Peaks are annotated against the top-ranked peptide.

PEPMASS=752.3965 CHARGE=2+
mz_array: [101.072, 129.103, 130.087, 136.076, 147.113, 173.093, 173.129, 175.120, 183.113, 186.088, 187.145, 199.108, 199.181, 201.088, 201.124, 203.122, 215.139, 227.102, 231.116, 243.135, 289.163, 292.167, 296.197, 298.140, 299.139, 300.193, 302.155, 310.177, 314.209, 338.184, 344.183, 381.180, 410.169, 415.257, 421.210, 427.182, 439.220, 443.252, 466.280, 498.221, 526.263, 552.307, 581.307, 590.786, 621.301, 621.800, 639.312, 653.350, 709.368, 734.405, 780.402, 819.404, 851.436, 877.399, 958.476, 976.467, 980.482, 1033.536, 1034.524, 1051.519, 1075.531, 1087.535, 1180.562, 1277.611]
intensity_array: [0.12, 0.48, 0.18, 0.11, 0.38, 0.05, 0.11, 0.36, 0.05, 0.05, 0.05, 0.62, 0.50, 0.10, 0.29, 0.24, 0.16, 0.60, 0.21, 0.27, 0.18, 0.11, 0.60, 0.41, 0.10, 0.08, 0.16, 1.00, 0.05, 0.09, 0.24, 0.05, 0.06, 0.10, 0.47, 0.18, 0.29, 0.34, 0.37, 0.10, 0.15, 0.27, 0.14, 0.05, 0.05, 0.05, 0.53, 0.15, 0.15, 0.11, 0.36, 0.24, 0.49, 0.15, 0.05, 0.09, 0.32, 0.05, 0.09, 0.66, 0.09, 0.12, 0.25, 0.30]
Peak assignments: y(1) +R at 175.120, y(2) +Y at 338.184, y(3) +K at 466.280, y(4) +D at 581.307, y(5) +Q at 709.368, y(6) +A at 780.402, y(7) +A at 851.436, y(8) +E at 980.482, y(9) +A at 1051.519, y(9)^2 at 526.263, y(10) +E at 1180.562, y(10)^2 at 590.786, y(11) +P at 1277.611, y(11)^2 at 639.312, b(6) at 653.350, a(2) at 199.181, int. PEA at 298.140, int. PEAE at 427.182, int. PEAEA at 498.221, immonium Q at 101.072, immonium Y at 136.076
Top hit: LIPEAEAAQDKYR
Probability: 99%
Next best: n/a
Molecular formula: C66H106N18O22; Calculated mass: 1502.7729 Da; Mass error: +3.7 ppm; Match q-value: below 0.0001; Measured neutral mass: 1502.778 Da

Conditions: The specimen is from Neurospora crassa. Recorded for this sample: strain: FGSC 2489; genotype: wild type; medium: Vogel's salts, pre-grown on 2% sucrose; treatment: D-xylose; dose: 2 mM; time: 2 minute. Proteins were subjected to digestion with trypsin. The spectra were recorded on Q Exactive.